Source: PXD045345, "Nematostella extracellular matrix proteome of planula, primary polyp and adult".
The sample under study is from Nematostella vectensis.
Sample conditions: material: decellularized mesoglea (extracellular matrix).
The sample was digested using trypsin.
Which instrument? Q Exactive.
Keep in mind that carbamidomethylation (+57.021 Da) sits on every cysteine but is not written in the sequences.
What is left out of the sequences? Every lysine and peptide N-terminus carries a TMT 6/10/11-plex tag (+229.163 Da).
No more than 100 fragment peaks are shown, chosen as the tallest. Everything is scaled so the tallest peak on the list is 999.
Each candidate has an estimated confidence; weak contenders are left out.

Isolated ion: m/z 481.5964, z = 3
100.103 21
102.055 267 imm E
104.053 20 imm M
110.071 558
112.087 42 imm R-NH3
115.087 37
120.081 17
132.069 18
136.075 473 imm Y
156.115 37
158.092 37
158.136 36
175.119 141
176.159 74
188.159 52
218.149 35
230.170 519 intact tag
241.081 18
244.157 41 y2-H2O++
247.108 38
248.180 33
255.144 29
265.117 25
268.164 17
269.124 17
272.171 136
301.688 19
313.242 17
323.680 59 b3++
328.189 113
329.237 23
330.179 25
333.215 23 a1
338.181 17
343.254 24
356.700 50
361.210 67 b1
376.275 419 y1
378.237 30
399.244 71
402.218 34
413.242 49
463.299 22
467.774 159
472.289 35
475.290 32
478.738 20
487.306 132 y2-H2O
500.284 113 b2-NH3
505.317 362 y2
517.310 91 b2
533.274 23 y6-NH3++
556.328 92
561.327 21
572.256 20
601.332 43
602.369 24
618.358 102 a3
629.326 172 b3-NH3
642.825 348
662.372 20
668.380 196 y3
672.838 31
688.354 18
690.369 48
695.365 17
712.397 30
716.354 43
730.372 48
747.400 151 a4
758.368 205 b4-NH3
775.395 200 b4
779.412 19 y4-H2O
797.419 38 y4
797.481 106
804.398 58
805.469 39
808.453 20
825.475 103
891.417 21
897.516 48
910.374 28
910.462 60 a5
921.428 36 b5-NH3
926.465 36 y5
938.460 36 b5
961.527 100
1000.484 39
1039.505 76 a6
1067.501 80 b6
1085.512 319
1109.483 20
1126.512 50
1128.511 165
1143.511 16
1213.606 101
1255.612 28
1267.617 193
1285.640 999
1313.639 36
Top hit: MREEYEK
How sure: confident
Modified residues: only the fixed ones
Formula: C57[13C]8H105N13[15N]2O19S
Calculated mass: 1441.7641 Da
Explained intensity: 43%
Backbone bonds with an ion: 6 of 6
Source protein: Cleavage and polyadenylation specificity factor subunit 5 (NEMVEDRAFT_v1g86836, A7RMH9)
Residues: 38-44
Organism: Nematostella vectensis
Stretches of unproven order: none